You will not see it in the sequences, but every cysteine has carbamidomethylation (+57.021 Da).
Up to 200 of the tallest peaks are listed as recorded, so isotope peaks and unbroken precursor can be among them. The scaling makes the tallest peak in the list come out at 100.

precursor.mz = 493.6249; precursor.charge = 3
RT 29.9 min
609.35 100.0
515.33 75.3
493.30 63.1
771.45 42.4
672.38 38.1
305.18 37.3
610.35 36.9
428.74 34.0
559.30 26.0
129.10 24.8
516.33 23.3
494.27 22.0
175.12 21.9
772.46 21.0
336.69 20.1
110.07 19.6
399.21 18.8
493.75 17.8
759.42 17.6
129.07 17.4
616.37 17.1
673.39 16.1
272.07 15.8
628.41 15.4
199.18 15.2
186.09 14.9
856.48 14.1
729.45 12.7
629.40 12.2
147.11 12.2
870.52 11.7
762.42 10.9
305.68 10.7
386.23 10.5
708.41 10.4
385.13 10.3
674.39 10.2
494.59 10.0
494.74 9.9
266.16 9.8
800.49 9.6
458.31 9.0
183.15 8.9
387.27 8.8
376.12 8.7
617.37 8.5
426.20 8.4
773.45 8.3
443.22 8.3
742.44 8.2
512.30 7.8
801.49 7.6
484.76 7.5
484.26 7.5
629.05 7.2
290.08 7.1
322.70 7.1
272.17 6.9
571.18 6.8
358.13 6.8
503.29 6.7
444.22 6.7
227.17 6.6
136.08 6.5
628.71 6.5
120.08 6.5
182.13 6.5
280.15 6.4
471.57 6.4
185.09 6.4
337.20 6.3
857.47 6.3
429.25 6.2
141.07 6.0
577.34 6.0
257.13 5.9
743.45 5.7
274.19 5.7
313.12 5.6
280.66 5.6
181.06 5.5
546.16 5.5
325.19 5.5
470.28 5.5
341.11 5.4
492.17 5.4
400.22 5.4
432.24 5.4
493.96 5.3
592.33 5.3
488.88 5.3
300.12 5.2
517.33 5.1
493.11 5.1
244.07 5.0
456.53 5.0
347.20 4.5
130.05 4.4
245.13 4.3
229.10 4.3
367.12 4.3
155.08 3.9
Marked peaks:
y1 175.12
y3 399.21
y4 512.30
y5 609.35
y5++ 305.18
y6 708.41
b5 559.30
b5++ 280.15
b6 672.38
b6++ 336.69
b7 771.45
b7++ 386.23
b8 870.52
y2-NH3 245.13
y5-NH3 592.33
a7 743.45
imm H 110.07
y5++ isotope 305.68
b6++ isotope 337.20
y3 isotope 400.22
y5 isotope 610.35
b6 isotope 673.39
b6 2nd isotope 674.39
Shortlist:
  PPHQVLVVPLHSR (99%)
Formula: C68H111N21O16; Intensity explained: 36%; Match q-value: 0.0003; Source protein: Pre-rRNA-processing protein TSR1 homolog (TSR1, Q2NL82); Position in protein: 81-93

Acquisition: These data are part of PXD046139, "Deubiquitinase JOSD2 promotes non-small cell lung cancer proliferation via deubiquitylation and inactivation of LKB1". The sample was obtained from Homo sapiens. Sample details: material: cell lysate affinity pull-down. Peptides were generated by digestion with trypsin. Instrument used: Q Exactive Plus. Fragmentation used: HCD.